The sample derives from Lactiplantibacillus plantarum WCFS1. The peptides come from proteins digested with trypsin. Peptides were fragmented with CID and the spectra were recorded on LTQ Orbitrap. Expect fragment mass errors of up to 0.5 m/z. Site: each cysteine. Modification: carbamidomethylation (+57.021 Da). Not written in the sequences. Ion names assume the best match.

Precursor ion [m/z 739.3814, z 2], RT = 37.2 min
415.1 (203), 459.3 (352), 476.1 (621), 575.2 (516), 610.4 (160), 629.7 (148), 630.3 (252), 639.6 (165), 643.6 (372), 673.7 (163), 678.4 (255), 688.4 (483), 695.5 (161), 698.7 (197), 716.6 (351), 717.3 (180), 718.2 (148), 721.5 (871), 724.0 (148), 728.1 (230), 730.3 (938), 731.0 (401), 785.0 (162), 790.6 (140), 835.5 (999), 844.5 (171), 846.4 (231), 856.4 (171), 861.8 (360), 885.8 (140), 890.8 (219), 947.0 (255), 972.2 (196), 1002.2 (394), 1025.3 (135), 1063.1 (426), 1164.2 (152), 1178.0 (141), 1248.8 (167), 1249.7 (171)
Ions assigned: 476.1 is y4+ | 575.2 is y5+ | 688.4 is y6+ | 835.5 is y7+ | 1063.1 is y9+ | 1249.7 is y11+ | 415.1 is b4+ | 1002.2 is b9+ | 730.3 is precursor-H2O++
Sequences that fit:
  LDADDIFLVNSQK | 0.99
Modified residues: none
Mass error: +1.5 ppm
Share of listed intensity explained: 40%
Protein match: Iron chelatin ABC transporter, substrate binding protein (fhuD, F9USL7)
Protein positions: 246-258
Species: Lactiplantibacillus plantarum